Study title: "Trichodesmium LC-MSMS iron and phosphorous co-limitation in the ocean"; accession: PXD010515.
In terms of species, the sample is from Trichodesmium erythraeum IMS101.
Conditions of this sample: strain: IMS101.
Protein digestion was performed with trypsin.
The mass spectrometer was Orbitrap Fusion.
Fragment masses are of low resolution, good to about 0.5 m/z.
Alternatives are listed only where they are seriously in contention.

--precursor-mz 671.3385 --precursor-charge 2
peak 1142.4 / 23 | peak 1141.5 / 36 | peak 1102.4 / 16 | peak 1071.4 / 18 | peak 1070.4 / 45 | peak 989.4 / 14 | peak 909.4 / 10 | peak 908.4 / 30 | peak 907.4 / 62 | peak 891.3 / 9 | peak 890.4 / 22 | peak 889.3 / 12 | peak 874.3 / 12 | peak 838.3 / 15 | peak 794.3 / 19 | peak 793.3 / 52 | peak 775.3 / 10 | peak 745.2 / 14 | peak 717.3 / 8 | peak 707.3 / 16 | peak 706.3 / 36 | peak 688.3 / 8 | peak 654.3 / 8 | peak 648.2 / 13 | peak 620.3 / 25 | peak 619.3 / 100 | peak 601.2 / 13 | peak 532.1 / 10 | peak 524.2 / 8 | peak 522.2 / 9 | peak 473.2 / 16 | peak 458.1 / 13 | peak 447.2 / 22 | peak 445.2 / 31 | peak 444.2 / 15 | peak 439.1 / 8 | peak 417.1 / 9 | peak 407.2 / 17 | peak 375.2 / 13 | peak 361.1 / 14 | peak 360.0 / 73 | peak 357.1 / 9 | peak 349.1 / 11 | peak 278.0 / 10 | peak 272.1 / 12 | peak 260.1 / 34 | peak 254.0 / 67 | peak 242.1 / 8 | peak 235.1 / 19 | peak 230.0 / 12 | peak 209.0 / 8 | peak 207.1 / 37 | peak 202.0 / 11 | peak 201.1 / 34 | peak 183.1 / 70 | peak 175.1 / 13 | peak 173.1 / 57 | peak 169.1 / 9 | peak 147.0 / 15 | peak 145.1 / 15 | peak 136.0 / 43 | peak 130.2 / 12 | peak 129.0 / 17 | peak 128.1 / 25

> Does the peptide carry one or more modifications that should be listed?
No modifications to list.

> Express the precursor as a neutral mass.
1340.662 Da, the result of (m/z minus 1.00728) times 2.

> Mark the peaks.
- y1 +K, 147.0
- y2 +I, 260.1
- y3 +D, 375.2
- y4 +F, 522.2
- y5 +P, 619.3
- y6 +S, 706.3
- y7 +S, 793.3
- y8 +N, 907.4
- y9 +Y, 1070.4
- y10 +A, 1141.5
- b2 +VT, 201.1
- b3 +A, 272.1
- y2-H2O, 242.1
- y3-H2O, 357.1
- y5-H2O, 601.2
- y6-H2O, 688.3
- y7-H2O, 775.3
- y8-NH3, 890.4
- b2-H2O, 183.1
- b3-H2O, 254.0
- b4-H2O, 417.1
- b5-NH3, 532.1
- a2, 173.1
- a4, 407.2
- Y immonium, 136.0
- y5 iso1, 620.3
- y6 iso1, 707.3
- y7 iso1, 794.3
- y8-NH3 iso1, 891.3
- y8 iso1, 908.4
- y9 iso1, 1071.4
- y10 iso1, 1142.4

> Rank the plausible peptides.
VTAYNSSPFDIK
Conf.: 0.99

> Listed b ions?
b2 and b3.